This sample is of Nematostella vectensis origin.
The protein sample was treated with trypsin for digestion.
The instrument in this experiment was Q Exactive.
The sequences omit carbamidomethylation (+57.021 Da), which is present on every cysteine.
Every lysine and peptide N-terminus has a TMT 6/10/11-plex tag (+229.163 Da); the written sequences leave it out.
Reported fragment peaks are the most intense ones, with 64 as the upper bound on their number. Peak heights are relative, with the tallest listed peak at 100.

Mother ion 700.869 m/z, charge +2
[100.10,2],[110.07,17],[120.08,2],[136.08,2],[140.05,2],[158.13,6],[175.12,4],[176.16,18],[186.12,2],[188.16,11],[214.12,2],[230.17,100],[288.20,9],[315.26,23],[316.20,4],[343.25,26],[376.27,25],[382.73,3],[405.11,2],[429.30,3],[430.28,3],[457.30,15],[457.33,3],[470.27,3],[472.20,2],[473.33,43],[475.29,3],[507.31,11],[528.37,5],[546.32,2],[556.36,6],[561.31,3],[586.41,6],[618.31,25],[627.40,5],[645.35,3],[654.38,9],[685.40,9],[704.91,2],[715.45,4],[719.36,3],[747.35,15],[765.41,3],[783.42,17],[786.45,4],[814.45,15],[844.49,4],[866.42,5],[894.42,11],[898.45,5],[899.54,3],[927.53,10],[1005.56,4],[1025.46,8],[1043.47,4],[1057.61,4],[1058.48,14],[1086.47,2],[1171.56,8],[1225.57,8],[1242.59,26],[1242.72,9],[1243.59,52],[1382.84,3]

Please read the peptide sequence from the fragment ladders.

Precursor at m/z 700.869 and 2+, hence neutral mass 1399.723 Da.

We read the y series from the C-terminus, starting from water plus a proton (19.018):
y1 376.27: +357.25 = K(+229.16)
y2 507.31: +131.04 = M
y3 654.38: +147.07 = F
y4 783.42: +129.04 = E
y5 898.45: +115.03 = D
y6 1058.48: +160.03 = C(+57.02)
Step from the final y ion to the whole peptide (MH+): 342.25 = L/I with the terminal +229.16

With a proton (1.007) as the starting point, the b ladder from the N-terminus reads:
b1 343.25: +342.24 = L/I with the terminal +229.16
b3 618.31: +275.06 = a gap (could be C(+57.02) + D, in either order)
b4 747.35: +129.04 = E
b5 894.42: +147.07 = F
b6 1025.46: +131.04 = M
Step from the final b ion to the whole peptide (MH+ - H2O): 357.26 = K(+229.16)

We match the spectrum to LCDEFMK, calculated mass 1399.725 Da. These steps cannot tell L from I.

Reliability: firm
Assigned peaks: 376.27: y1; 507.31: y2; 654.38: y3; 783.42: y4; 898.45: y5; 1058.48: y6; 343.25: b1; 618.31: b3; 747.35: b4; 894.42: b5; 1025.46: b6; 765.41: y4-H2O; 315.26: a1; 475.29: a2; 719.36: a4; 866.42: a5; 405.11: internal-CDE; 120.08: imm(F); 230.17: cleaved tag